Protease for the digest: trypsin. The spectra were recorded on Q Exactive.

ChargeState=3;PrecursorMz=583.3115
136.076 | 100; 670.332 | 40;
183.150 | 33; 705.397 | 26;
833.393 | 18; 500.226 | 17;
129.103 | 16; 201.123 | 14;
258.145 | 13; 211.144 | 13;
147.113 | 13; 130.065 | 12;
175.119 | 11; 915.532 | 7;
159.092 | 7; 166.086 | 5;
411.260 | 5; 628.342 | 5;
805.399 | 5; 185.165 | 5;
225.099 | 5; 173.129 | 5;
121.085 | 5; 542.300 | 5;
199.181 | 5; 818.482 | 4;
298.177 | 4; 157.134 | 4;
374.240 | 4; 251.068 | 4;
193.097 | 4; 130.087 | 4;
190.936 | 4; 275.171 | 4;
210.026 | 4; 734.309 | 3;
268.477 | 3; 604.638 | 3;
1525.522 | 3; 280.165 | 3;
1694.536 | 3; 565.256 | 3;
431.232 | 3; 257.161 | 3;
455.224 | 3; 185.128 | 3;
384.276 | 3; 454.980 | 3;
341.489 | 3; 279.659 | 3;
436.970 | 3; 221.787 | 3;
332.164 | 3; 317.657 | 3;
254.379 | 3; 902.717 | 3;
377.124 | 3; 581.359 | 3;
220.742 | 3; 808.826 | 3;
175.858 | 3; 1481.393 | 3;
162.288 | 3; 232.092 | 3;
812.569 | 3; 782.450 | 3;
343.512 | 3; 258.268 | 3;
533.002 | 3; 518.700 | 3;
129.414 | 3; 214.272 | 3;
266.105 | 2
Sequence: HSQFIGYPISLMVQK (0.99)
Calculated mass: 1746.9127 Da; Error: -0.0 ppm; Intensity explained: 68%; Backbone bonds with an ion: 9 of 14; Precursor neutral mass: 1746.913 Da; Stretches of unproven order: H1-S2, Q3-F4, I5-G6, S10-M12
What each peak is: 136.08 -> imm(Y), 670.33 -> b(6)+, 183.15 -> internal-PI-CO, 705.40 -> y(6)+, 833.39 -> b(7)+, 500.23 -> b(4)+, 129.10 -> y(1)-H2O+, 201.12 -> internal-IS, 258.15 -> y(2)-NH3+, 211.14 -> internal-PI, 147.11 -> y(1)+, 915.53 -> y(8)+, 411.26 -> internal-PISL, 805.40 -> a(7)+, 225.10 -> b(2)+, 173.13 -> internal-IS-CO, 542.30 -> internal-PISLM, 818.48 -> y(7)+, 298.18 -> internal-PIS, 374.24 -> y(3)+, 130.09 -> y(1)-NH3+, 275.17 -> y(2)+, 280.17 -> internal-PIS-H2O, 431.23 -> internal-IGYP, 257.16 -> y(2)-H2O+, 332.16 -> internal-SLM